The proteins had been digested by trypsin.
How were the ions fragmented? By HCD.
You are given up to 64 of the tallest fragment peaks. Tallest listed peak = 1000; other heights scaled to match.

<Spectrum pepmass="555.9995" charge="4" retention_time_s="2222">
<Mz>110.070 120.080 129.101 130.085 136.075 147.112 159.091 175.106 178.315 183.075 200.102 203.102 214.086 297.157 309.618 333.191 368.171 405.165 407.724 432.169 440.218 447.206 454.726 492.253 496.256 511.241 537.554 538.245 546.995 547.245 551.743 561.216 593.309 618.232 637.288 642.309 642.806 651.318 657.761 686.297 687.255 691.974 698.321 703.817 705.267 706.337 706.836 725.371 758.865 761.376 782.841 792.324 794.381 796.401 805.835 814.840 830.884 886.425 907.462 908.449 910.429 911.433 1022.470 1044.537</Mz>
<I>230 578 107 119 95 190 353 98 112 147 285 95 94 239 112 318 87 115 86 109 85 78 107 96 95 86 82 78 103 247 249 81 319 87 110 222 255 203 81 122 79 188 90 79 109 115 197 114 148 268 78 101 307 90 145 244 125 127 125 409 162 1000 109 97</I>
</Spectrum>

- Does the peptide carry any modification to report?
  Yes. Present: oxidation on M2.

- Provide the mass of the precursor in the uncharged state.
  In daltons, 2219.969, from (m/z − 1.00728) × 4.

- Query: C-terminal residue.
  K = lysine.

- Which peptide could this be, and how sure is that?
  FM[+15.9949]HEGSSQQEHLSNPYWK
Conf.: almost certain, 99%
Competing matches: -

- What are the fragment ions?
  m/z 110.07: Imm-H
m/z 120.08: Imm-F
m/z 129.10: y_1-H2O
m/z 130.09: y_1-NH3
m/z 136.08: Imm-Y
m/z 147.11: y_1
m/z 159.09: Imm-W
m/z 297.16: y_4++
m/z 309.62: b_5++
m/z 333.19: y_2
m/z 368.17: b_3-CH4SO
m/z 432.17: b_3
m/z 447.21: int(PYW)
m/z 496.26: y_3
m/z 551.74: parent-NH3++++
m/z 561.22: b_4
m/z 593.31: y_4
m/z 618.23: b_5
m/z 642.31: y_10-H2O++
m/z 642.81: y_10-NH3++
m/z 651.32: y_10++
m/z 657.76: b_11++
m/z 687.26: b_6-H2O
m/z 691.97: y_17+++
m/z 705.27: b_6
m/z 706.34: y_11-H2O++
m/z 706.84: y_11-NH3++
m/z 758.87: y_12++
m/z 794.38: y_6
m/z 805.84: b_14-H2O++
m/z 814.84: b_14++
m/z 830.88: y_14++
m/z 907.46: y_7
m/z 1044.54: y_8

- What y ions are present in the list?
  y1, y2, y3, y4, y6, y7, y8, y10, y12, y14 and y17.

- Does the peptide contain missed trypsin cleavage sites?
  It has none.

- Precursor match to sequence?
  Referenced to the computed m/z of 555.9996, the error is -0.3 ppm.

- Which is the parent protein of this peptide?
  ABM domain-containing protein (FGENESH: predicted gene_8.362, A0A0K3CN90, Rhodotorula toruloides), residues 39 to 56; it is shared, with other genes numbering 2.